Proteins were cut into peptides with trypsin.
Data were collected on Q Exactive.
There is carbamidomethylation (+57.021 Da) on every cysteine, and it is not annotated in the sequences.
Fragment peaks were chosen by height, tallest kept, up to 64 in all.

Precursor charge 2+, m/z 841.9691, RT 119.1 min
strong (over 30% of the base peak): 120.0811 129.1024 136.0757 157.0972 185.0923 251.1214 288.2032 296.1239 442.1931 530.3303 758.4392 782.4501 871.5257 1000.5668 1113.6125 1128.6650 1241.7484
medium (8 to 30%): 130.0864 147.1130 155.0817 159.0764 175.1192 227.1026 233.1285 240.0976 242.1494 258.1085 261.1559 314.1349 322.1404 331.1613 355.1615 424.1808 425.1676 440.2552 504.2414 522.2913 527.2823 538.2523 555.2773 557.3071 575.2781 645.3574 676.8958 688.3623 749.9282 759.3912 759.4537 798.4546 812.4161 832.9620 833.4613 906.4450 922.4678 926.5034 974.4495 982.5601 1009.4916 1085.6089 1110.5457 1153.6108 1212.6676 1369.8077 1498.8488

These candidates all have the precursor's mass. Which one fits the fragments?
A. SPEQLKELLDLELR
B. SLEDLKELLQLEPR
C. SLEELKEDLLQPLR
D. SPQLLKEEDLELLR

Candidate A.

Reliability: 99%
Peaks accounted for: {"1128.6650": "y9", "1000.5668": "y8", "530.3303": "y4", "871.5257": "y7", "442.1931": "b4", "288.2032": "y2", "1241.7484": "y10", "157.0972": "a2", "185.0923": "b2", "758.4392": "y6", "296.1239": "b3-H2O", "355.1615": "int(PEQ)", "314.1349": "b3", "175.1192": "y1", "645.3574": "y5", "227.1026": "int(PE)", "833.4613": "precursor-NH3++", "1369.8077": "y11", "798.4546": "y13++", "538.2523": "b5-NH3", "812.4161": "b7", "527.2823": "a5", "555.2773": "b5", "1153.6108": "b10", "676.8958": "y11-NH3++", "832.9620": "precursor-H2O++", "240.0976": "int(EQ-H2O)", "749.9282": "y12++", "1498.8488": "y12", "982.5601": "y8-H2O", "242.1494": "int(QL)", "425.1676": "b4-NH3", "258.1085": "int(EQ)", "424.1808": "b4-H2O"}
Apparently also in the isolation window: RLPSLTNPYAVAMTSYALANENK (3+, m/z 842.10): y1 147.1130, y2 261.1559, y4 504.2414, y5 575.2781, y6 688.3623, b7 782.4501, y8 922.4678, y9 1009.4916, y10 1110.5457, b10 1113.6125, b11 1212.6676